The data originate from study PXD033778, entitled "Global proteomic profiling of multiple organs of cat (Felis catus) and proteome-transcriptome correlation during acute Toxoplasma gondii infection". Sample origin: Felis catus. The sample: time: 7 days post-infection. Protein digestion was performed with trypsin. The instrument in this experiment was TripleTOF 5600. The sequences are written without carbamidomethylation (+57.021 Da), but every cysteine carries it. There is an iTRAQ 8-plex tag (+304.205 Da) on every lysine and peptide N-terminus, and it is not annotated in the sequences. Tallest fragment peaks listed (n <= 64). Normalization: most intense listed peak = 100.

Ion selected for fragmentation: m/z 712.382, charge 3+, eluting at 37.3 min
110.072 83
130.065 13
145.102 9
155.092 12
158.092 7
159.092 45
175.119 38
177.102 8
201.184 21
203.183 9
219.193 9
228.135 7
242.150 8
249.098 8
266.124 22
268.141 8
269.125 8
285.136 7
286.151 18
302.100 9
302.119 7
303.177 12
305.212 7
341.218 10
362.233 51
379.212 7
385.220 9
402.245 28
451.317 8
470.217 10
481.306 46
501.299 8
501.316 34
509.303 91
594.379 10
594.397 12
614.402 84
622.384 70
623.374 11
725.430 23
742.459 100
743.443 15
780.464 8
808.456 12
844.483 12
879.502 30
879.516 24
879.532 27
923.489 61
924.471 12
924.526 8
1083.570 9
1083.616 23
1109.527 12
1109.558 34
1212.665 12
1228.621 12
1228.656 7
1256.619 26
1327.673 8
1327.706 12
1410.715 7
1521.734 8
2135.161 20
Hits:
1. GFLWDEGFHQLVVQR	very high, 99%
Formula: C93[13C]7H147N26[15N]O25 | Calculated mass: 2134.1267 Da | Share of listed intensity explained: 75% | Protein match: Mannosyl-oligosaccharide glucosidase (MOGS, A0ABI7Y258) | Organism: Felis catus | Order not shown by the fragments: none
Ions assigned: H immonium (110.07); y1-NH3 (158.09); W immonium (159.09); y1 (175.12); int(VQ) (228.14); int(QL) (242.15); int(HQ) (266.12); int(FH) (285.14); y2-NH3 (286.15); int(DEG) (302.10); y2 (303.18); tag ion (305.21); int(QLV) (341.22); b1 (362.23); y3-NH3 (385.22); y3 (402.25); int(GFHQ) (470.22); a2 (481.31); y4 (501.32); b2 (509.30); a3 (594.40); y5 (614.40); b3 (622.38); y6-NH3 (725.43); y6 (742.46); b4 (808.46); y7 (879.52); b5 (923.49); y9 (1083.62); b7 (1109.56); y10 (1212.67); b8 (1256.62); y11 (1327.67); b10 (1521.73)